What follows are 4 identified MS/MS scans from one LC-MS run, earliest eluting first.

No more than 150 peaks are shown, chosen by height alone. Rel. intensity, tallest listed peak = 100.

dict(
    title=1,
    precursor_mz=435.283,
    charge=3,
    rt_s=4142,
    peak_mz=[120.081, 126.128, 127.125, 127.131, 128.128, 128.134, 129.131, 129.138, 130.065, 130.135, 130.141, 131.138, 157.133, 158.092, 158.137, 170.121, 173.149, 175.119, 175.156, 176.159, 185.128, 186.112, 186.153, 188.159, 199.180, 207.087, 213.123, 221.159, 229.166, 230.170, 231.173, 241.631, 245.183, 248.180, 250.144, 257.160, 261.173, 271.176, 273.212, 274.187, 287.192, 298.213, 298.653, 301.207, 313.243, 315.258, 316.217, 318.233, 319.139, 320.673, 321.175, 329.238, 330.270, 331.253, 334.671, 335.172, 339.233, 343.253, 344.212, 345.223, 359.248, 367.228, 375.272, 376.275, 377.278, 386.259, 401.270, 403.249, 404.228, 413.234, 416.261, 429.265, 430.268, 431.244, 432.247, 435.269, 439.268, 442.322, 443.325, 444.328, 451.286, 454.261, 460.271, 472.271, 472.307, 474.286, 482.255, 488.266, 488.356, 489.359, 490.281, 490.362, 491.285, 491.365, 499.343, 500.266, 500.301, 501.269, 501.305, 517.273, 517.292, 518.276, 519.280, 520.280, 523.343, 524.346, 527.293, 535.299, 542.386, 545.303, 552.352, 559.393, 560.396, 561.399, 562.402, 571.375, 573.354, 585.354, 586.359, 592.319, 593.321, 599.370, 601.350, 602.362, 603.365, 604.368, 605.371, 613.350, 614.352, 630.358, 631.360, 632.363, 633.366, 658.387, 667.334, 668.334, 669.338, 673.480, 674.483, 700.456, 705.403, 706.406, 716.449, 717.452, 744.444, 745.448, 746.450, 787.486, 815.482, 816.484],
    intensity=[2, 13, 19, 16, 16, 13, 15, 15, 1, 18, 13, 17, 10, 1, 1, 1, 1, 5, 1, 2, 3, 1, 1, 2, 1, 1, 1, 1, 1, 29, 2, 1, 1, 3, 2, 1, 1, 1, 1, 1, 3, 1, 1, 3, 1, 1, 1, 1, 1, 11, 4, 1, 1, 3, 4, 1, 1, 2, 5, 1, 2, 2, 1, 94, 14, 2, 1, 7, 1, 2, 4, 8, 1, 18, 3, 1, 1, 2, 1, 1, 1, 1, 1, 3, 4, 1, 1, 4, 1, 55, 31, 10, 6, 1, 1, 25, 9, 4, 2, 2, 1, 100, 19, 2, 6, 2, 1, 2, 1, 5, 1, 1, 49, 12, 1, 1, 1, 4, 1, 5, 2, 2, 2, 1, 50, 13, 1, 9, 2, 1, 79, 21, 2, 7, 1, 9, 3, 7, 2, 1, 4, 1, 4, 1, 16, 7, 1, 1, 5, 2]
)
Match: [TMT6plex]-GGSSLLAIK[TMT6plex]
P(correct): 0.99
Alternative assignments: nothing close
Modifications: a TMT 6/10/11-plex tag on the N-terminus and a TMT 6/10/11-plex tag on K9
Cleavages seen: 8 of 8
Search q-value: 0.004
Peak assignments: 376.275 (y1 +K[TMT6plex]) | 489.359 (y2 +I) | 245.183 (y2 2+) | 560.396 (y3 +A) | 673.480 (y4 +L) | 287.192 (b1 +[TMT6plex]-G) | 344.212 (b2 +G) | 431.244 (b3 +S) | 518.276 (b4 +S) | 631.360 (b5 +L) | 744.444 (b6 +L) | 815.482 (b7 +A) | 359.248 (y1-NH3) | 542.386 (y3-H2O) | 472.307 (y7-NH3 2+) | 413.234 (b3-H2O) | 500.266 (b4-H2O) | 613.350 (b5-H2O) | 316.217 (a2) | 403.249 (a3) | 490.281 (a4) | 603.365 (a5) | 716.449 (a6) | 787.486 (a7) | 157.133 (internal LA-CO) | 185.128 (internal LA) | 298.213 (internal LLA) | 230.170 (whole tag) | 126.128 (reporter) | 127.125 (reporter) | 127.131 (reporter) | 128.128 (reporter) | 128.134 (reporter) | 129.131 (reporter) | 129.138 (reporter) | 130.135 (reporter) | 130.141 (reporter) | 131.138 (reporter) | 158.137 (internal LA-CO M+1) | 231.173 (whole tag M+1) | 377.278 (y1 M+1) | 432.247 (b3 M+1) | 490.362 (y2 M+1) | 491.285 (a4 M+1) | 491.365 (y2 M+2) | 501.269 (b4-H2O M+1) | 519.280 (b4 M+1) | 520.280 (b4 M+2) | 561.399 (y3 M+1) | 562.402 (y3 M+2) | 604.368 (a5 M+1) | 605.371 (a5 M+2) | 614.352 (b5-H2O M+1) | 632.363 (b5 M+1) | 633.366 (b5 M+2) | 674.483 (y4 M+1) | 717.452 (a6 M+1) | 745.448 (b6 M+1) | 746.450 (b6 M+2) | 816.484 (b7 M+1)

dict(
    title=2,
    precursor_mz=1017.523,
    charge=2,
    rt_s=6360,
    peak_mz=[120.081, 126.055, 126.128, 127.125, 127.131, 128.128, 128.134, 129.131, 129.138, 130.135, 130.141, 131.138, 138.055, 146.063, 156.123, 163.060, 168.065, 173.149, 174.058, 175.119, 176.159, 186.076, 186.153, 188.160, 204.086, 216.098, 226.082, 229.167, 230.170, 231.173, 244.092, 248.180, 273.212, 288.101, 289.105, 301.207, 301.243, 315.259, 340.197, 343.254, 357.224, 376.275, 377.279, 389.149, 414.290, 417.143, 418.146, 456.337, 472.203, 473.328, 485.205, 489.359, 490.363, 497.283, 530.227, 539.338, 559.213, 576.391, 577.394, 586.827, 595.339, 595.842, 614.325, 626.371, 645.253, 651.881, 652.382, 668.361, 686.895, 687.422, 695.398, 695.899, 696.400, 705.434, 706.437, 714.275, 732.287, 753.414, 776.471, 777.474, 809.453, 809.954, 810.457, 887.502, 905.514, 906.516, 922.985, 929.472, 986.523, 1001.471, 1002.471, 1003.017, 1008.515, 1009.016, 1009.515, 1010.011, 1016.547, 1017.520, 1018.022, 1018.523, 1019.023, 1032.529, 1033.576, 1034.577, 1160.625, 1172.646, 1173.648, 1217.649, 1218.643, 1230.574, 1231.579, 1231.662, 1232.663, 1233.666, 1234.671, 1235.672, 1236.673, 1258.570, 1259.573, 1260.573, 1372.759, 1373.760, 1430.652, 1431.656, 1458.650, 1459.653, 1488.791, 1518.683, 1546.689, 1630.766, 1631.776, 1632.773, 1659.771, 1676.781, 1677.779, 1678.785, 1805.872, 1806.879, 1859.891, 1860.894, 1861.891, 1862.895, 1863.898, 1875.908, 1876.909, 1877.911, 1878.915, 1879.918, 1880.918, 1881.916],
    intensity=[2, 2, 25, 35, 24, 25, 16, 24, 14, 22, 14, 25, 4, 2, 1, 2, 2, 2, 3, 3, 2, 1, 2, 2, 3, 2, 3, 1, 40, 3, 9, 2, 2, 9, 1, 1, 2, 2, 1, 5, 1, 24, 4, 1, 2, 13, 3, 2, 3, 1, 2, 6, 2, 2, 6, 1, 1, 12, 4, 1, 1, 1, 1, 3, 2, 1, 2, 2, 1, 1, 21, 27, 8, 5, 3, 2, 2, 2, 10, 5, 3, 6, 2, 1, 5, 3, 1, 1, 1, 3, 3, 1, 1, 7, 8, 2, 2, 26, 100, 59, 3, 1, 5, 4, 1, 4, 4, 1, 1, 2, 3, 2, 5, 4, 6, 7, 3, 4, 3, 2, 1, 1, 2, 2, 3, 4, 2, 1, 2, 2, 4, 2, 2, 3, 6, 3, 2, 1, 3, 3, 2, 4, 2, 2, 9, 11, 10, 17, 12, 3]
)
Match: [Acetyl]-MNELDSLRQEAESLK[TMT6plex]
P(correct): 0.99
Alternative assignments: nothing close
Modifications: acetylation on the N-terminus and a TMT 6/10/11-plex tag on K15
Cleavages seen: 14 of 14
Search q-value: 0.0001
Peak assignments: 376.275 (y1 +K[TMT6plex]) | 489.359 (y2 +L) | 576.391 (y3 +S) | 705.434 (y4 +E) | 776.471 (y5 +A) | 905.514 (y6 +E) | 1033.576 (y7 +Q) | 595.339 (y8 2+ +R) | 651.881 (y9 2+ +L) | 695.398 (y10 2+ +S) | 809.453 (y12 2+ +LD) | 174.058 (b1 +[Acetyl]-M) | 288.101 (b2 +N) | 417.143 (b3 +E) | 530.227 (b4 +L) | 645.253 (b5 +D) | 732.287 (b6 +S) | 1001.471 (b8 +LR) | 1258.570 (b10 +QE) | 1458.650 (b12 +AE) | 687.422 (y4-H2O) | 887.502 (y6-H2O) | 1172.646 (y8-NH3) | 586.827 (y8-NH3 2+) | 1372.759 (y10-NH3) | 714.275 (b6-H2O) | 146.063 (a1) | 389.149 (a3) | 1230.574 (a10) | 1430.652 (a12) | 1008.515 (parent-H2O 2+) | 1009.016 (parent-NH3 2+) | 1017.520 (parent 2+) | 357.224 (internal SLR) | 472.203 (internal NELD) | 230.170 (whole tag) | 126.128 (reporter) | 127.125 (reporter) | 127.131 (reporter) | 128.128 (reporter) | 128.134 (reporter) | 129.131 (reporter) | 129.138 (reporter) | 130.135 (reporter) | 130.141 (reporter) | 131.138 (reporter) | 231.173 (whole tag M+1) | 289.105 (b2 M+1) | 377.279 (y1 M+1) | 418.146 (b3 M+1) | 490.363 (y2 M+1) | 577.394 (y3 M+1) | 595.842 (y8 2+ M+1) | 652.382 (y9 2+ M+1) | 695.899 (y10 2+ M+1) | 696.400 (y10 2+ M+2) | 706.437 (y4 M+1) | 777.474 (y5 M+1) | 906.516 (y6 M+1) | 1002.471 (b8 M+1) | 1009.515 (parent-NH3 2+ M+1) | 1010.011 (parent-NH3 2+ M+2) | 1034.577 (y7 M+1) | 1173.648 (y8-NH3 M+1) | 1231.579 (a10 M+1) | 1259.573 (b10 M+1) | 1260.573 (b10 M+2) | 1373.760 (y10-NH3 M+1) | 1431.656 (a12 M+1) | 1459.653 (b12 M+1)

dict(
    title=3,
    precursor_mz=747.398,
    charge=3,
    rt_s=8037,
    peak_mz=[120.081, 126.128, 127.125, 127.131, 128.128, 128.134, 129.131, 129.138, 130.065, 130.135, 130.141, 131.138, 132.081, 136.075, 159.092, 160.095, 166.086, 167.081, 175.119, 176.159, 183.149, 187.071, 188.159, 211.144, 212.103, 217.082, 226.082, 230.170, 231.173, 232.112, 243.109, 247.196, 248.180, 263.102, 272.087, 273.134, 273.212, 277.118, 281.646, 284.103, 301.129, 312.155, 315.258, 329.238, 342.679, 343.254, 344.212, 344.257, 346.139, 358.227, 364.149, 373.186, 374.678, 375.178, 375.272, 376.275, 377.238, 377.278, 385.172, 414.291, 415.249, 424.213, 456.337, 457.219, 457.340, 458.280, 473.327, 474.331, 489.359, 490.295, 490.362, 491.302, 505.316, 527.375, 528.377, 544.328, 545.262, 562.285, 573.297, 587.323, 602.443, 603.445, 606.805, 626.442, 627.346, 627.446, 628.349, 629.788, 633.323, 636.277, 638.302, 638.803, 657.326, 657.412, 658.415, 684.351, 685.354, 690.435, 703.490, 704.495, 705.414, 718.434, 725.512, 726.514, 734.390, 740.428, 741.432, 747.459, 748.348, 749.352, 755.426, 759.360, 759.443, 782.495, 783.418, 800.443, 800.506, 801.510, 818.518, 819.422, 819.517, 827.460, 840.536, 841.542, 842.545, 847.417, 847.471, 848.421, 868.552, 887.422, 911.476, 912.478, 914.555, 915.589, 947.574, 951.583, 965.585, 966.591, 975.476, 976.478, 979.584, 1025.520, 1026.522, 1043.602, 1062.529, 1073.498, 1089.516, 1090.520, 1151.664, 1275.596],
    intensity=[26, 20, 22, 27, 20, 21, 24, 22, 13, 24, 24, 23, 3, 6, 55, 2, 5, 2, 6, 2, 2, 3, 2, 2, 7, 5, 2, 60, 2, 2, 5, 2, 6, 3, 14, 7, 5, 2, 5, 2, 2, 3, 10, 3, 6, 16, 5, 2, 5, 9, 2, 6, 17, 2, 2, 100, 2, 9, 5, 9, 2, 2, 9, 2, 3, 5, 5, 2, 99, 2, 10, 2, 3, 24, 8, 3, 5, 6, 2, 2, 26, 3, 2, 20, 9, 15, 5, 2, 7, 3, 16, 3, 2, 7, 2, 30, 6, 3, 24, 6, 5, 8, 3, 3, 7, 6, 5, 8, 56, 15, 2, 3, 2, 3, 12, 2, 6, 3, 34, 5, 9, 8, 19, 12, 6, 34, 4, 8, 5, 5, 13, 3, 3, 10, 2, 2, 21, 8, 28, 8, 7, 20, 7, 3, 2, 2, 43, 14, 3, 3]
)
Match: [TMT6plex]-QGM[Oxidation]ADVQNWFDTLIK[TMT6plex]
P(correct): 0.99
Alternative assignments: nothing close
Modifications: a TMT 6/10/11-plex tag on the N-terminus, oxidation on M3 and a TMT 6/10/11-plex tag on K15
Cleavages seen: 13 of 14
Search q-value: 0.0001
Peak assignments: 376.275 (y1 +K[TMT6plex]) | 489.359 (y2 +I) | 602.443 (y3 +L) | 703.490 (y4 +T) | 818.518 (y5 +D) | 965.585 (y6 +F) | 1151.664 (y7 +W) | 358.227 (b1 +[TMT6plex]-Q) | 415.249 (b2 +G) | 562.285 (b3 +M[Oxidation]) | 633.323 (b4 +A) | 847.417 (b6 +DV) | 975.476 (b7 +Q) | 1089.516 (b8 +N) | 1275.596 (b9 +W) | 800.506 (y5-H2O) | 947.574 (y6-H2O) | 545.262 (b3-NH3) | 684.351 (b5-CH4SO) | 783.418 (b6-CH4SO) | 911.476 (b7-CH4SO) | 1025.520 (b8-CH4SO) | 819.422 (a6) | 187.071 (internal AD) | 217.082 (internal DT) | 243.109 (internal QN) | 263.102 (internal FD) | 273.134 (internal NW-CO) | 301.129 (internal NW) | 346.139 (internal FDT-H2O) | 364.149 (internal FDT) | 120.081 (Imm-F) | 159.092 (Imm-W) | 230.170 (whole tag) | 126.128 (reporter) | 127.125 (reporter) | 127.131 (reporter) | 128.128 (reporter) | 128.134 (reporter) | 129.131 (reporter) | 129.138 (reporter) | 130.135 (reporter) | 130.141 (reporter) | 131.138 (reporter) | 160.095 (Imm-W M+1) | 231.173 (whole tag M+1) | 377.278 (y1 M+1) | 490.362 (y2 M+1) | 603.445 (y3 M+1) | 685.354 (b5-CH4SO M+1) | 704.495 (y4 M+1) | 801.510 (y5-H2O M+1) | 819.517 (y5 M+1) | 848.421 (b6 M+1) | 912.478 (b7-CH4SO M+1) | 966.591 (y6 M+1) | 976.478 (b7 M+1) | 1026.522 (b8-CH4SO M+1) | 1090.520 (b8 M+1)

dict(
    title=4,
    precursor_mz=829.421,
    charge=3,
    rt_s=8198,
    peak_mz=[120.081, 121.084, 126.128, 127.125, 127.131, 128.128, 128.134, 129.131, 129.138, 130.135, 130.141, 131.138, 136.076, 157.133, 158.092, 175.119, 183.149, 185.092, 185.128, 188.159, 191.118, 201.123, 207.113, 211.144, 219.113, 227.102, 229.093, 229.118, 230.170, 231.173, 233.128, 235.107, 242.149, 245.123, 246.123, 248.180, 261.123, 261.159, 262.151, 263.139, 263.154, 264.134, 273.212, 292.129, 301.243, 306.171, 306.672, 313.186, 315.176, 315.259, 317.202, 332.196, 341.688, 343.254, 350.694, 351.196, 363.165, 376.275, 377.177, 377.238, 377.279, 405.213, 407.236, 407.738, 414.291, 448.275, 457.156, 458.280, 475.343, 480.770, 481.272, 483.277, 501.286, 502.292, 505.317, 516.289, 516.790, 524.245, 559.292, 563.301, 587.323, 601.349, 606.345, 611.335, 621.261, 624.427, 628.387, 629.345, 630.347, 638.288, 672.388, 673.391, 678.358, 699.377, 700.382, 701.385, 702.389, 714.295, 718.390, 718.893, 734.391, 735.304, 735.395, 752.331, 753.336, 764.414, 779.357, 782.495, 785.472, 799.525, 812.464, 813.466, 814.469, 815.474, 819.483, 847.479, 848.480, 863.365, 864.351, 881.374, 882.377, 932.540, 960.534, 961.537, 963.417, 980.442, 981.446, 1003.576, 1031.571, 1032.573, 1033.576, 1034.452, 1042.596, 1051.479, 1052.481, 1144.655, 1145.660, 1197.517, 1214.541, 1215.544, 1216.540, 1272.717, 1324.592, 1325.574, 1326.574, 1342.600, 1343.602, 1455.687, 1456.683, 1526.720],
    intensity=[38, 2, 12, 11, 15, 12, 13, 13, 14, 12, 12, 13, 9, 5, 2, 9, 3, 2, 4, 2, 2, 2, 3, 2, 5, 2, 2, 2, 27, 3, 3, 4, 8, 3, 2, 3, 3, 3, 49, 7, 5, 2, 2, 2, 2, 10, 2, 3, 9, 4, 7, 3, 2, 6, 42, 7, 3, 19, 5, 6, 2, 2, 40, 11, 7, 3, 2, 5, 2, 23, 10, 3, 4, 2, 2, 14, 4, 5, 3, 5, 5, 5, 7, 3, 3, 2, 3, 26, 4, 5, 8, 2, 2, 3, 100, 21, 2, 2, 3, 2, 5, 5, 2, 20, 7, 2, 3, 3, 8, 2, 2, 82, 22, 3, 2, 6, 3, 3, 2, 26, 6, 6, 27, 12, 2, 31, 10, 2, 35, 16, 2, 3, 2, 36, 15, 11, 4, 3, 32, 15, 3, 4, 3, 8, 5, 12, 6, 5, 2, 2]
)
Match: [TMT6plex]-SPSQALFALQYAVENNFDSR
P(correct): 0.99
Alternative assignments: nothing close
Modifications: a TMT 6/10/11-plex tag on the N-terminus
Cleavages seen: 18 of 19
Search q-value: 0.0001
Peak assignments: 175.119 (y1 +R) | 262.151 (y2 +S) | 377.177 (y3 +D) | 524.245 (y4 +F) | 638.288 (y5 +N) | 752.331 (y6 +N) | 881.374 (y7 +E) | 980.442 (y8 +V) | 1051.479 (y9 +A) | 1214.541 (y10 +Y) | 1342.600 (y11 +Q) | 1455.687 (y12 +L) | 1526.720 (y13 +A) | 317.202 (b1 +[TMT6plex]-S) | 501.286 (b3 +PS) | 629.345 (b4 +Q) | 700.382 (b5 +A) | 813.466 (b6 +L) | 960.534 (b7 +F) | 1031.571 (b8 +A) | 1144.655 (b9 +L) | 1272.717 (b10 +Q) | 158.092 (y1-NH3) | 245.123 (y2-NH3) | 621.261 (y5-NH3) | 735.304 (y6-NH3) | 863.365 (y7-H2O) | 864.351 (y7-NH3) | 963.417 (y8-NH3) | 1034.452 (y9-NH3) | 1197.517 (y10-NH3) | 1324.592 (y11-H2O) | 1325.574 (y11-NH3) | 483.277 (b3-H2O) | 611.335 (b4-H2O) | 601.349 (a4) | 672.388 (a5) | 785.472 (a6) | 932.540 (a7) | 1003.576 (a8) | 157.133 (internal AL-CO) | 185.092 (internal PS) | 185.128 (internal AL) | 191.118 (internal FA-CO) | 201.123 (internal VE-CO) | 207.113 (internal YA-CO) | 219.113 (internal FA) | 229.093 (internal NN) | 229.118 (internal VE) | 235.107 (internal YA) | 242.149 (internal LQ) | 261.159 (internal LF) | 264.134 (internal QY-CO) | 292.129 (internal QY) | 313.186 (internal QAL) | 332.196 (internal ALF) | 363.165 (internal QYA) | 405.213 (internal LQY) | 120.081 (Imm-F) | 136.076 (Imm-Y) | 230.170 (whole tag) | 126.128 (reporter) | 127.125 (reporter) | 127.131 (reporter) | 128.128 (reporter) | 128.134 (reporter) | 129.131 (reporter) | 129.138 (reporter) | 130.135 (reporter) | 130.141 (reporter) | 131.138 (reporter) | 121.084 (Imm-F M+1) | 231.173 (whole tag M+1) | 263.154 (y2 M+1) | 502.292 (b3 M+1) | 630.347 (b4 M+1) | 673.391 (a5 M+1) | 701.385 (b5 M+1) | 702.389 (b5 M+2) | 753.336 (y6 M+1) | 814.469 (b6 M+1) | 815.474 (b6 M+2) | 882.377 (y7 M+1) | 961.537 (b7 M+1) | 981.446 (y8 M+1) | 1032.573 (b8 M+1) | 1033.576 (b8 M+2) | 1052.481 (y9 M+1) | 1145.660 (b9 M+1) | 1215.544 (y10 M+1) | 1216.540 (y10 M+2) | 1326.574 (y11-NH3 M+1) | 1343.602 (y11 M+1) | 1456.683 (y12 M+1)

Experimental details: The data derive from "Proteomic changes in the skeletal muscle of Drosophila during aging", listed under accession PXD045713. Sample organism: Drosophila melanogaster. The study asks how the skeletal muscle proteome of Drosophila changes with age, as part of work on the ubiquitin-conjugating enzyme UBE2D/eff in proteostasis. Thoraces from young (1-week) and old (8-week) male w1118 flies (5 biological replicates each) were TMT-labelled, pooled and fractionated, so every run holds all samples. Sample details: run type: fraction series; strain: w1118; material: thorax (skeletal muscle), male; mixed conditions: age 1 week and 8 weeks; fraction: 6. Peptides were generated by digestion with trypsin. Fragment spectra were generated by HCD and measured on Orbitrap Fusion.